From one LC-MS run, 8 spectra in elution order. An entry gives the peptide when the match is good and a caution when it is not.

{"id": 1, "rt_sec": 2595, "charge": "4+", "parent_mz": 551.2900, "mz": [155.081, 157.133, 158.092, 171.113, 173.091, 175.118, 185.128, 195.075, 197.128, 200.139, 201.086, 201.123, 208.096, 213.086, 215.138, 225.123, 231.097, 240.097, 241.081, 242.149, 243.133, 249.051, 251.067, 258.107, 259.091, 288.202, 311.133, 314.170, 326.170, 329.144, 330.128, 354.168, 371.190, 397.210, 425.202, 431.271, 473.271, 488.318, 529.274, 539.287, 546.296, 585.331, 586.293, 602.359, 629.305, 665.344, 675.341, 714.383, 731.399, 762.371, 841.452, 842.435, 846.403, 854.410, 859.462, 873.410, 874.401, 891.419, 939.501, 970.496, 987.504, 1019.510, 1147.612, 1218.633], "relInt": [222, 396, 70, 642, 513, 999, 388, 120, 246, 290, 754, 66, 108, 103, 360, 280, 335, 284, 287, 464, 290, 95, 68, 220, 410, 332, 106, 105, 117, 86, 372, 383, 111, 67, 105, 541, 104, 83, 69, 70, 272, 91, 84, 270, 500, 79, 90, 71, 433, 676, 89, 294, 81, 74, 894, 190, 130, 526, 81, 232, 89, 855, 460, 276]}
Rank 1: VAEELALEQAKKESEDQKR with an M+1 precursor
Estimated probability: 0.90
Modified residues: none | Calculated mass: 2200.1335 Da | Bond coverage: 10 of 18 | Organism: Homo sapiens
Assigned peaks:
y1-17	158.092
b2	171.113
y1	175.118
int. EQA-18	311.133
int. ELA	314.170
int. EQA	329.144
int. AEE	330.128
int. LEQ	371.190
y3	431.271
int. KKES	473.271
y4-17	529.274
y4	546.296
y11-17^2+	665.344
y5	675.341
y6	762.371
y7-18	873.410
y7	891.419
y8	1019.510
y9	1147.612
y10	1218.633

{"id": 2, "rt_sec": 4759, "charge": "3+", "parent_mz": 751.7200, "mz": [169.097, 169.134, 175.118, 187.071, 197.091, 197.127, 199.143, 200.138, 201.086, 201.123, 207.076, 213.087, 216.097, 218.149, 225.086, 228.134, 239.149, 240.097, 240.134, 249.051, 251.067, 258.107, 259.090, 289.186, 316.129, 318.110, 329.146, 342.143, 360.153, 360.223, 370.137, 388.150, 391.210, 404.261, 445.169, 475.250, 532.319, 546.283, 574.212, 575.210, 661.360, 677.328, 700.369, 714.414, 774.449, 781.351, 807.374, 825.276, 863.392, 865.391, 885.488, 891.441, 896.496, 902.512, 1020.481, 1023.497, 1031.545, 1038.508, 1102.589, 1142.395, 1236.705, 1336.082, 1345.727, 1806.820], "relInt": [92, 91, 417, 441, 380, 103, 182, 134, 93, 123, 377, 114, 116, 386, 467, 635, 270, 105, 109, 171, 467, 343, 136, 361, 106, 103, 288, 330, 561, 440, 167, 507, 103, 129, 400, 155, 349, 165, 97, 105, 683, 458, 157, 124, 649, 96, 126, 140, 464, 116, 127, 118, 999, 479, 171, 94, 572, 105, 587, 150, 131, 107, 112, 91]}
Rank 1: QKHSQ[Deamidated]AVEELAEQLEQTKR
Estimated probability: 0.55
Lower-ranked matches: QKHSQAVEELAEQLEQTKR with an M+1 precursor (0.20); Q[Deamidated]KHSQAVEELAEQLEQTKR (0.10)
Organism: Homo sapiens
Assigned peaks for the first candidate:
y1	175.118
b2-18	239.149
b2-17	240.134
int. AEQ	329.146
y3	404.261
y4	532.319
y5	661.360
y6	774.449
y7-17	885.488
b8-18	891.441
y7	902.512
b9-18	1020.481
y8	1031.545
y9	1102.589

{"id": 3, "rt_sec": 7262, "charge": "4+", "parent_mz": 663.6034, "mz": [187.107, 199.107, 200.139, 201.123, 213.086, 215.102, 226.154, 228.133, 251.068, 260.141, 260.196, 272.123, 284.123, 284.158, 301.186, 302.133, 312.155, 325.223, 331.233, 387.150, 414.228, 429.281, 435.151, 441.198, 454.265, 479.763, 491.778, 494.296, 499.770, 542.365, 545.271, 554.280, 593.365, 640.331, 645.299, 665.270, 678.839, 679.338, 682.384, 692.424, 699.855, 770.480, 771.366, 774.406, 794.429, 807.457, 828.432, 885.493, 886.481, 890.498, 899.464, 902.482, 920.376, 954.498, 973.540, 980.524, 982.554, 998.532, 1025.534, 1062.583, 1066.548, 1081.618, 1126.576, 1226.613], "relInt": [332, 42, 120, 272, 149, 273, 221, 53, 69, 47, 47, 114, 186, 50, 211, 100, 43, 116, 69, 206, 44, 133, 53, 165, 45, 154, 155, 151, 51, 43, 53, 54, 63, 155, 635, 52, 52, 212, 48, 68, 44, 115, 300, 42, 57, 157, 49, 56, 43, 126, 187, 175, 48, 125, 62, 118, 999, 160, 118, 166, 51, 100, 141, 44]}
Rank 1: GDVDVSVPKVEGEMKVPDVEIKGPK
Estimated probability: 0.90
Modified residues: none | Calculated mass: 2650.3888 Da | Bond coverage: 10 of 24 | Organism: Homo sapiens
Assigned peaks:
y2-18	226.154
b3	272.123
int. DVS-18	284.123
y3-17	284.158
y3	301.186
int. DVS	302.133
int. VPD	312.155
int. VPK	325.223
b4	387.150
y4	429.281
int. PDVE	441.198
int. PKVE	454.265
y9^2+	491.778
y5	542.365
int. PDVEI	554.280
int. PKVEGE	640.331
y7	770.480
y15^2+	828.432
y8	885.493
y9	982.554
y10	1081.618

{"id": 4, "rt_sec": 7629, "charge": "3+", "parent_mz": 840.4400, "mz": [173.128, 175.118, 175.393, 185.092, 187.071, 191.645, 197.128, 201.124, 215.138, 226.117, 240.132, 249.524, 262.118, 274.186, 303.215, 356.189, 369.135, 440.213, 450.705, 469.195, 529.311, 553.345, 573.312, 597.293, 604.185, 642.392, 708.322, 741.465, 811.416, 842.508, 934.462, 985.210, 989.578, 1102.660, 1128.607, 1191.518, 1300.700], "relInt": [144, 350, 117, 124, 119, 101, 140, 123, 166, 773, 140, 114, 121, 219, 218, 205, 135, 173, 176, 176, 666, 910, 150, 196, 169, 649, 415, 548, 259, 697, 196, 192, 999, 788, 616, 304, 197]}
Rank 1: KIEEAMDGSETPQLFTVLPEKR with an M+1 precursor
Estimated probability: 0.90
Modified residues: none | Calculated mass: 2517.2785 Da | Bond coverage: 9 of 21 | Organism: Homo sapiens
Assigned peaks:
int. TV-28	173.128
y1	175.118
int. TV	201.124
int. PQ	226.117
y2	303.215
y4	529.311
y5	642.392
y6	741.465
y7	842.508
y8	989.578
y9	1102.660
b11	1191.518

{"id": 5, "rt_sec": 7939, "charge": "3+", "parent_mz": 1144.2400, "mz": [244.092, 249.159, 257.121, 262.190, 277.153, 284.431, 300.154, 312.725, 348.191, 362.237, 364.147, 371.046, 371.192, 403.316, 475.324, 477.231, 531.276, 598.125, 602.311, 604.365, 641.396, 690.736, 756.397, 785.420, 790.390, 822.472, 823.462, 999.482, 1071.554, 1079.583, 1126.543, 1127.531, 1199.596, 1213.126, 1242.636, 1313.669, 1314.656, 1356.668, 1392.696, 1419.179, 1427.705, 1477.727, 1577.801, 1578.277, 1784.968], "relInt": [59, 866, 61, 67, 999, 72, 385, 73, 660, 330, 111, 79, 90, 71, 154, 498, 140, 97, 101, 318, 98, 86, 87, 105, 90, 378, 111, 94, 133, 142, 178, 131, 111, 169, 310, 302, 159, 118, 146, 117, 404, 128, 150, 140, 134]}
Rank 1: YLAEVAAGDDKKGIVDQSQQAYQEAFEISKK with an M+1 precursor
Estimated probability: 0.85
Lower-ranked matches: none of these (0.15)
Modified residues: none | Calculated mass: 3428.7100 Da | Bond coverage: 14 of 30 | Organism: Homo sapiens
Assigned peaks:
int. DQ	244.092
a2	249.159
int. QQ	257.121
b2	277.153
int. AEV	300.154
b3	348.191
y3	362.237
int. AEVA	371.192
y4	475.324
b4	477.231
y9-18^2+	531.276
y5	604.365
y7	822.472
y9	1079.583
y21^2+	1213.126
y10	1242.636
y11	1313.669
y24^2+	1356.668
y26-17^2+	1419.179
y26^2+	1427.705
b29^2+	1578.277

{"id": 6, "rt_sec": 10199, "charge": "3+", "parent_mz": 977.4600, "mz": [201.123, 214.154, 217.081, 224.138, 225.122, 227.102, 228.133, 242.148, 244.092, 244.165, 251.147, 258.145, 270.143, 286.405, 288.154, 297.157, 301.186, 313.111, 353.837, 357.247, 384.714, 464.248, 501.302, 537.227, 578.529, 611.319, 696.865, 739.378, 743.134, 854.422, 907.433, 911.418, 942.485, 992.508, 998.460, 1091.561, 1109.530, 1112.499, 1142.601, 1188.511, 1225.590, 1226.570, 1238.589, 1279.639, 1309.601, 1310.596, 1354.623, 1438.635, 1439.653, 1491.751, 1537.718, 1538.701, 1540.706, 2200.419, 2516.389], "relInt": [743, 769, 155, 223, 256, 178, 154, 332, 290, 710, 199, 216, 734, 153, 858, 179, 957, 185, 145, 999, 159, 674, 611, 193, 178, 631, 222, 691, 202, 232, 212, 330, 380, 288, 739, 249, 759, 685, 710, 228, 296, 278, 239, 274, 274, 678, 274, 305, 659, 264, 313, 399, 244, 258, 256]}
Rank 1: QLENSLNEFGEKWELNSGDGAFYGPK with an M+1 precursor
Estimated probability: 0.90
Modified residues: none | Calculated mass: 2928.3566 Da | Bond coverage: 12 of 25 | Organism: Homo sapiens
Assigned peaks:
a2	214.154
b2-18	224.138
b2-17	225.122
b2	242.148
int. DGA	244.092
y2	244.165
y3	301.186
y4	464.248
y5	611.319
y7	739.378
y9	911.418
y10	998.460
y11	1112.499
y12	1225.590
y13	1354.623
y14	1540.706

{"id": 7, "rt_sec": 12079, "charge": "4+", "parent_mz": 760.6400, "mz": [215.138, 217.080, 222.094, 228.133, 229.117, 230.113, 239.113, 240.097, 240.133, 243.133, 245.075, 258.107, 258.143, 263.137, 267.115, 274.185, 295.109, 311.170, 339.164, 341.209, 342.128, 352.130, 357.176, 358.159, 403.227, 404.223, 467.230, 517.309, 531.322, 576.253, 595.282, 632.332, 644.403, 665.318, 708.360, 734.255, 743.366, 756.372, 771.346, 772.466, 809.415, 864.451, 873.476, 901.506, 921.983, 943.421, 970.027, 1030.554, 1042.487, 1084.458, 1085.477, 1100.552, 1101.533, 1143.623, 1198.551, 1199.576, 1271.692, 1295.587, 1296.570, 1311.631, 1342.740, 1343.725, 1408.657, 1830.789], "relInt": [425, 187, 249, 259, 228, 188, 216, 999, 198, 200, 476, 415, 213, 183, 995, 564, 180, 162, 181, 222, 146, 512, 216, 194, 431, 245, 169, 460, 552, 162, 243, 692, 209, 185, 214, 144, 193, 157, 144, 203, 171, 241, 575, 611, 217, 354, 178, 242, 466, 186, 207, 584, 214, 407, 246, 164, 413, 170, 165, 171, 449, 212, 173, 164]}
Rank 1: Q[Deamidated]QVQELLDELDEQKAQLEEQLKEVR
Estimated probability: 0.55
Lower-ranked matches: QQVQELLDELDEQKAQLEEQLKEVR with an M+1 precursor (0.30); QQ[Deamidated]VQELLDELDEQKAQLEEQLKEVR (0.10)
Organism: Homo sapiens
Assigned peaks for the first candidate:
int. EL-28	215.138
int. DE-28	217.080
int. QV	228.133
int. LD	229.117
a2	230.113
b2-18	240.097
int. KE-18	240.133
int. EL	243.133
int. DE	245.075
b2	258.107
int. KE	258.143
y2	274.185
b3-18	339.164
b3	357.176
int. LDE	358.159
y3	403.227
b4-18	467.230
y4	531.322
y5	644.403
prec-17^4+	756.372
y6	772.466
y20^3+	809.415
y14^2+	864.451
y7	901.506
y15^2+	921.983
y8	1030.554
y18^2+	1100.552
y9	1143.623
y10	1271.692
b11-17	1295.587
y11	1342.740

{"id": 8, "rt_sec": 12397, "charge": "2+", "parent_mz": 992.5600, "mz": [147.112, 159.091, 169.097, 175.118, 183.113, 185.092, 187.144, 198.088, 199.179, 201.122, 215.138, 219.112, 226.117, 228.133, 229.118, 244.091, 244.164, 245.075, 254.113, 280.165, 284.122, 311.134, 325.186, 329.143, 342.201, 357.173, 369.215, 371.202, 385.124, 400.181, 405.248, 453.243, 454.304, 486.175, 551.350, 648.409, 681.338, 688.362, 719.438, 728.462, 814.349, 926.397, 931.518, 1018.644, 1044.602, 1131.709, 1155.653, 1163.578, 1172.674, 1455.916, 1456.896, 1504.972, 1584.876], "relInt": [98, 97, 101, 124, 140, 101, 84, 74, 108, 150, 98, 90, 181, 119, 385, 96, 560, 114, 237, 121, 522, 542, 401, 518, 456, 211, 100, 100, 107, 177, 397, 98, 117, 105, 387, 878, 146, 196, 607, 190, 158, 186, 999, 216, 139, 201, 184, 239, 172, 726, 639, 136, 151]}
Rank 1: LLDLENIQIPDAPPPIPK with an M+1 precursor
Estimated probability: 0.90
Modified residues: none | Calculated mass: 1982.1088 Da | Bond coverage: 10 of 17 | Organism: Homo sapiens
Assigned peaks:
y1	147.112
a2	199.179
y2	244.164
int. PDA	284.122
b3	342.201
int. LEN	357.173
int. PPPI	405.248
y4	454.304
y5	551.350
y6	648.409
b6-17	681.338
y7	719.438
y9	931.518
y10	1044.602
y11	1172.674

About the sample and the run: The sample comes from Homo sapiens. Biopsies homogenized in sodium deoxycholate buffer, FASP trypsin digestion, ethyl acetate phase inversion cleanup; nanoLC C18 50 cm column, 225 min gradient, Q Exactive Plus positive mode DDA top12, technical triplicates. Protease for the digest: trypsin. These are HCD spectra.